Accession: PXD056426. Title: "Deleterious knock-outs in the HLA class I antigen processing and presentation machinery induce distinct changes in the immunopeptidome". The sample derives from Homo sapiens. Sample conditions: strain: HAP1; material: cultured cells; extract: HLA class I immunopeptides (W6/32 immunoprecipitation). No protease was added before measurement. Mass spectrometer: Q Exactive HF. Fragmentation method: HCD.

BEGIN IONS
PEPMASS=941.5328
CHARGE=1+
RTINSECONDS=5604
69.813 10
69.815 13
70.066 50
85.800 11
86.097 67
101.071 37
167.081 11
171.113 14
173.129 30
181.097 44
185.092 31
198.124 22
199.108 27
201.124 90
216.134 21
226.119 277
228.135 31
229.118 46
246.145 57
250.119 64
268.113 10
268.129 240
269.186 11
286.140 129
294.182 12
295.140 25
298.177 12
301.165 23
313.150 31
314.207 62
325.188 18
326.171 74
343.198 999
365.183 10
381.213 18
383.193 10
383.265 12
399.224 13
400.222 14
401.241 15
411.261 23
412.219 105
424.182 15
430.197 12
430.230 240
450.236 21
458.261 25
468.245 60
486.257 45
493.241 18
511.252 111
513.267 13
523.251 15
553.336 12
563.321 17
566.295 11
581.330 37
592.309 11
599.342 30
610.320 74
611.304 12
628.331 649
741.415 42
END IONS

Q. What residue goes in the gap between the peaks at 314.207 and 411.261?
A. Subtraction gives 97.054, which matches the residue mass of proline (P) (97.053).

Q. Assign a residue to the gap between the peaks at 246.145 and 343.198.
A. The gap comes to 97.053. The residue that fits is proline (P), residue mass 97.053.

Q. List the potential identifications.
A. SLIPTSPQV
Conf.: firm, 99%

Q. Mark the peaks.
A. 70.066 [Imm-P]; 86.097 [Imm-L/I]; 101.071 [Imm-Q]; 167.081 [int(SP-H2O)]; 171.113 [int(PT-CO)]; 173.129 [a2+]; 181.097 [int(PT-H2O)]; 185.092 [int(SP)]; 198.124 [int(PQ-CO)]; 199.108 [int(PT)]; 201.124 [b2+]; 226.119 [int(PQ)]; 228.135 [y2-H2O+]; 246.145 [y2+]; 268.129 [int(PTS-H2O)]; 286.140 [int(PTS)]; 295.140 [int(SPQ-H2O)]; 313.150 [int(SPQ)]; 314.207 [b3+]; 325.188 [y3-H2O+]; 343.198 [y3+]; 383.193 [int(PTSP)]; 383.265 [a4+]; 399.224 [int(IPTS)]; 411.261 [b4+]; 412.219 [y4-H2O+]; 430.230 [y4+]; 511.252 [int(PTSPQ)]; 513.267 [y5-H2O+]; 581.330 [b6-H2O+]; 599.342 [b6+]; 610.320 [y6-H2O+]; 611.304 [y6-NH3+]; 628.331 [y6+]; 741.415 [y7+]

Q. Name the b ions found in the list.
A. b2, b3, b4 and b6.

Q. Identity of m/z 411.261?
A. m/z 411.261 is b4+: the first 4 residues (SLIP), charge 1+.

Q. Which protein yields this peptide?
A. Protein Smaug homolog 2 (SAMD4B, Q5PRF9), residues 238 to 246.

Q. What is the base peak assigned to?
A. The annotation at m/z 343.198 is y3+, which stands for the last 3 residues (PQV), charge 1+.